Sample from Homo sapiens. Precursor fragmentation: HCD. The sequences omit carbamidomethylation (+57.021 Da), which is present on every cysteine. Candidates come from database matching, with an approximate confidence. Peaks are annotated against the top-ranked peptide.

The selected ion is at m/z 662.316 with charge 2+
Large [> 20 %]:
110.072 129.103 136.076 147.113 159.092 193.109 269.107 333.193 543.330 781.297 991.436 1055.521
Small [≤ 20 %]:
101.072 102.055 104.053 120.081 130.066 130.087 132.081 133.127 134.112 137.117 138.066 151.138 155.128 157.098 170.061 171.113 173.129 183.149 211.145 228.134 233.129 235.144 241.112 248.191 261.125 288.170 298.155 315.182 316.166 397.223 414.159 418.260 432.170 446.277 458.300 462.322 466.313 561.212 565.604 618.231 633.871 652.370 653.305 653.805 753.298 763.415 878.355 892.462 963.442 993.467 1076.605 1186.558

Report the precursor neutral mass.
1322.617 Da, the result of (m/z minus 1.00728) times 2.

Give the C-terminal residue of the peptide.
K, lysine.

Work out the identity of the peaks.
147.11 is y(1) +K, 333.19 is y(2) +W, 446.28 is y(3) +L, 543.33 is y(4) +P, 763.42 is y(6) +GY, 892.46 is y(7) +E, 1055.52 is y(8) +Y, 1186.56 is y(9) +M, 269.11 is b(2) +HM, 432.17 is b(3) +Y, 561.21 is b(4) +E, 618.23 is b(5) +G, 781.30 is b(6) +Y, 878.36 is b(7) +P, 991.44 is b(8) +L, 129.10 is y(1)-H2O, 130.09 is y(1)-NH3, 315.18 is y(2)-H2O, 316.17 is y(2)-NH3, 414.16 is b(3)-H2O, 241.11 is a(2), 753.30 is a(6), 963.44 is a(8), 653.31 is precursor-H2O++, 653.81 is precursor-NH3++, 183.15 is internal-PL-CO, 211.15 is internal-PL, 233.13 is internal-YP-CO, 261.13 is internal-YP, 397.22 is internal-PLW, 102.06 is immonium E, 104.05 is immonium M, 110.07 is immonium H, 136.08 is immonium Y, 159.09 is immonium W

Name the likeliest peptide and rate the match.
HMYEGYPLWK
Confidence: 0.99

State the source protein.
Purine nucleoside phosphorylase (PNP, P00491), residues 86 to 95.

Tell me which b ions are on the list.
b2, b3, b4, b5, b6, b7 and b8.

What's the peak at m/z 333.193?
mz=333.193; ion=y(2); description=the last 2 residues (WK), charge 1+